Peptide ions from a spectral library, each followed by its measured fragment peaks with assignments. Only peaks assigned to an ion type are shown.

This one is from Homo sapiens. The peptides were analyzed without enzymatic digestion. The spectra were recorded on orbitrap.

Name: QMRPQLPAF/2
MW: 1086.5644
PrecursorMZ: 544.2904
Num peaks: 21
86.097 53 imm(L/I)
120.081 47 imm(F)
166.086 20 y1
237.123 5 y2
321.163 6 b5++
334.176 44 y3
416.207 6 b3
417.225 5 b7-H2O++
426.231 6 b7++
535.282 15 parent-H2O++
624.293 17 b5-NH3
641.317 17 b5
726.407 70 a6
736.390 21 b6-H2O
737.378 25 b6-NH3
754.402 100 b6
828.471 5 y7
894.492 6 a8
904.484 21 b8-H2O
905.467 6 b8-NH3
922.492 11 b8
ID confidence: 99%